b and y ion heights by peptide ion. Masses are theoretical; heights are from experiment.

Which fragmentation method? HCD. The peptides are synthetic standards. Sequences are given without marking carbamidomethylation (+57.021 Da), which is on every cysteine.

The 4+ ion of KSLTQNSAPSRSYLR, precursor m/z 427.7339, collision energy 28
759.400:2 [b7]
672.367:2 [b6]
575.802:24 [y10++]
558.325:5 [b5]
518.780:23 [y9++]
475.264:21 [y8++]
439.746:100 [y7++]
430.266:5 [b4]
391.219:3 [y6++]
384.204:2 [y10+++]
380.203:4 [b7++]
329.218:3 [b3]
293.500:9 [y7+++]
175.119:4 [y1]

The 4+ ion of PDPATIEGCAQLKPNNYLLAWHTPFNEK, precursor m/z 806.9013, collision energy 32
1355.711:5 [y11]
1315.645:5 [y22++]
1251.123:7 [y21++]
1242.627:16 [y10]
1222.613:3 [y20++]
1142.597:5 [y19++]
1129.542:25 [y9]
1107.079:4 [y18++]
1058.505:22 [y8]
1004.839:5 [y26+++]
986.507:15 [y16++]
972.488:12 [y25+++]
948.809:5 [y24+++]
922.460:31 [y15++]
915.127:8 [y23+++]
872.426:47 [y7]
853.912:6 [b16++]
834.418:11 [y21+++]
815.411:5 [y20+++]
781.373:5 [b8]
739.869:3 [b14++]
738.388:7 [y18+++]
735.367:38 [y6]
724.351:8 [b7]
691.343:5 [b13++]
678.359:5 [y11++]
634.320:77 [y5]
621.817:11 [y10++]
615.309:4 [y15+++]
595.309:7 [b6]
565.275:11 [y9++]
537.267:7 [y4]
529.756:4 [y8++]
482.225:12 [b5]
436.717:12 [y7++]
390.198:10 [y3]
381.177:19 [b4]
310.140:8 [b3]
276.155:6 [y2]
213.087:100 [b2]
147.113:25 [y1]

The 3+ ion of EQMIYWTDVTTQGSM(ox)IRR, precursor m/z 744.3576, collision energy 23
987.482:28 [y16++]
921.962:19 [y15++]
865.420:100 [y14++]
783.888:51 [y13++]
735.393:7 [y6]
690.849:21 [y12++]
665.296:2 [b5]
640.325:4 [y11++]
582.811:2 [y10++]
533.277:2 [y9++]
502.233:4 [b4]
389.149:7 [b3]
258.108:14 [b2]